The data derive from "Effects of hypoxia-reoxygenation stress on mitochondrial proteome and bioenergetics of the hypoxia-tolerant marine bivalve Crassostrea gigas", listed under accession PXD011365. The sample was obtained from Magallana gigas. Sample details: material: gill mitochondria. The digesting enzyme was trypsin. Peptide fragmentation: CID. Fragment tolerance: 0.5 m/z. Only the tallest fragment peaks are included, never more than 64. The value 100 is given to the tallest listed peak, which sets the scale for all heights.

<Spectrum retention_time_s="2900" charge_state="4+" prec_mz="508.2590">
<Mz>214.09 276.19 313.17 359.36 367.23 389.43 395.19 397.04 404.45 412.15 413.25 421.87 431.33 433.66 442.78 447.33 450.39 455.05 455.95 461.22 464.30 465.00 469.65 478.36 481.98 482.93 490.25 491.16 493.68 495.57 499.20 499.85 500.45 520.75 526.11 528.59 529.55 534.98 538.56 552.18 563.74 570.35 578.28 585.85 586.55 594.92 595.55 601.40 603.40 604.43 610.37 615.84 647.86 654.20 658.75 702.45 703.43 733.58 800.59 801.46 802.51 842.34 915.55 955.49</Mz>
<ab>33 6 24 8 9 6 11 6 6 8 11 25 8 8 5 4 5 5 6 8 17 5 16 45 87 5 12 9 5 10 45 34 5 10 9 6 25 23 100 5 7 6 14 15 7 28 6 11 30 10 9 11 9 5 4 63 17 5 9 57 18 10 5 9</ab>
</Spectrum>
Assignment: ANDHFEQLLTKYPNSPR 99%
Mods: none; Formula: C90H136N26O28; Calculated monoisotopic mass: 2029.0017 Da; Share of listed intensity explained: 35%; Cleavages seen: 7 of 16; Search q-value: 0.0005; Neutral mass: 2029.007 Da
Peak labels: 570.35: y(5); 367.23: y(6)^2+; 431.33: y(7)^2+; 481.98: y(8)^2+; 538.56: y(9)^2+; 594.92: y(10)^2+; 615.84: y(15)^3+; 842.34: b(7); 421.87: b(7)^2+; 955.49: b(8); 478.36: b(8)^2+; 534.98: b(9)^2+